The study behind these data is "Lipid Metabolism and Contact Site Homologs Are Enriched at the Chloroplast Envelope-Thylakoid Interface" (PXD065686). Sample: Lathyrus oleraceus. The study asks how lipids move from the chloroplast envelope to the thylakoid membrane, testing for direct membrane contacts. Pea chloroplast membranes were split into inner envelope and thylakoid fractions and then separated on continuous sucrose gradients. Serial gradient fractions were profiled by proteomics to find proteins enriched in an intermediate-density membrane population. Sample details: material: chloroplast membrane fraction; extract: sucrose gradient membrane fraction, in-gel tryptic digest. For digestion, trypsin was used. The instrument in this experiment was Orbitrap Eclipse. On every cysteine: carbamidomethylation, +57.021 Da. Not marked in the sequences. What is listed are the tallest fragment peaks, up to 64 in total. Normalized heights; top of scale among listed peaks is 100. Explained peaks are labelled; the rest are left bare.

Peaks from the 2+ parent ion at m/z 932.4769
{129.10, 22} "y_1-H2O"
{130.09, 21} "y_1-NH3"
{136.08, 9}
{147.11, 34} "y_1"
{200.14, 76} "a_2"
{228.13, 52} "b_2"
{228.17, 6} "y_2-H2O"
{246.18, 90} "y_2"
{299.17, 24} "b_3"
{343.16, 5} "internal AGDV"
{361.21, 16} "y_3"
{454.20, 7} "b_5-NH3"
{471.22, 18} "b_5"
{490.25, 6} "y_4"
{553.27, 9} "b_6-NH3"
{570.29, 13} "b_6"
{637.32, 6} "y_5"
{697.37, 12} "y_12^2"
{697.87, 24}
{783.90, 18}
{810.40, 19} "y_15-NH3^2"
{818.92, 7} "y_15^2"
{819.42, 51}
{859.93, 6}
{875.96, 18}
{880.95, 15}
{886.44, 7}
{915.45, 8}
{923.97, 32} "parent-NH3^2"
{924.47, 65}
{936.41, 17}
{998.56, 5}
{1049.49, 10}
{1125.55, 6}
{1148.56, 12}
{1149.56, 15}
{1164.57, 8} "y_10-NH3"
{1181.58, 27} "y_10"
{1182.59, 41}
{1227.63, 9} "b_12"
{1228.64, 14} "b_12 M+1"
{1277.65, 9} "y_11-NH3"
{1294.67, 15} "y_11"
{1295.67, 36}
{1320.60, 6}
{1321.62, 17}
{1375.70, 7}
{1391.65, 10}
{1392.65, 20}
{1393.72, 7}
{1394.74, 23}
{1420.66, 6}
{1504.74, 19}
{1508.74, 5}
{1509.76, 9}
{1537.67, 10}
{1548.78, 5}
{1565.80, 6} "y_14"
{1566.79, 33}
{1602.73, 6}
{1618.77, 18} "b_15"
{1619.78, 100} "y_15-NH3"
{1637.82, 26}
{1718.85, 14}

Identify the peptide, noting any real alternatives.
NLAGDVIGTRTEFEDVK
P(correct): 99%

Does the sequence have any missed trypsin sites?
1, namely after R10.